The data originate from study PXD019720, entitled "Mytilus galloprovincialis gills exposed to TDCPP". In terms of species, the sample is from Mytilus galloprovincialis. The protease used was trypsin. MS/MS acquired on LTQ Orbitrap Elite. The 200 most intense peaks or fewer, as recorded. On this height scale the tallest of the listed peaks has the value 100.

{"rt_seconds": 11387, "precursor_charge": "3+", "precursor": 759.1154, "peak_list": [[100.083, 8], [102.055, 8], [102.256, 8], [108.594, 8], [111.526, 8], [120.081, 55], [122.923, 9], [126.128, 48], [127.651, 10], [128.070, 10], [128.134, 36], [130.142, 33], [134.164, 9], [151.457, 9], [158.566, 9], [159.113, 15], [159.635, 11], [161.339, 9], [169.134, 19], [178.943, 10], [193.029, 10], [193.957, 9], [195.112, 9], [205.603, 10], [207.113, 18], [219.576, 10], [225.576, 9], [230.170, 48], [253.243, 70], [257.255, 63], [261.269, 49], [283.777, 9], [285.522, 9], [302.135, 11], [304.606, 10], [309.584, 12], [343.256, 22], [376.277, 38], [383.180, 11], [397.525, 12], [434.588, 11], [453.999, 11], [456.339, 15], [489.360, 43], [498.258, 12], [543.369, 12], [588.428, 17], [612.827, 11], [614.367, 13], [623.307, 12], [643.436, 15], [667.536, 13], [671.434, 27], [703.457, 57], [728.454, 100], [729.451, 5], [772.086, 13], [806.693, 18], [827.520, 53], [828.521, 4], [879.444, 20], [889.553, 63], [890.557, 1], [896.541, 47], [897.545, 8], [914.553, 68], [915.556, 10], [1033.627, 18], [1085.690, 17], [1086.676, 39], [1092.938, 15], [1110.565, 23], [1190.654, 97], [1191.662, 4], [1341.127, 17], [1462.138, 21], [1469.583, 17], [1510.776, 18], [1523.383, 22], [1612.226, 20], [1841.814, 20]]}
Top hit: (tmt)-IISQGVSFEPVSVDVLK(tmt)
Match probability: 99%
Lower-ranked matches: none in contention
Protein match: Actin-interacting protein 1 (MGAL_10B076930, A0A8B6HDB4)
Species: Mytilus galloprovincialis
Neutral mass: 2274.324 Da
Residues the ladder does not order: F8-E9, P10-V11, S12-V13
What each peak is: y1 at 376.28 | y2 at 489.36 | y3 at 588.43 | y4 at 703.46 | y6 at 889.55 | y8 at 1085.69 | b1 at 343.26 | b2 at 456.34 | b3 at 543.37 | b4 at 671.43 | b5 at 728.45 | b6 at 827.52 | b7 at 914.55 | b9 at 1190.65 | b7-18 at 896.54 | a4 at 643.44 | internal-SVD at 302.14 | internal-PVSVD at 498.26 | imm E at 102.06 | imm F at 120.08 | tag ion at 230.17 | tag reporter at 126.13 | tag reporter at 128.13 | tag reporter at 130.14 | b5 iso1 at 729.45 | b6 iso1 at 828.52 | y6 iso1 at 890.56 | b7-18 iso1 at 897.55 | b7 iso1 at 915.56 | b9 iso1 at 1191.66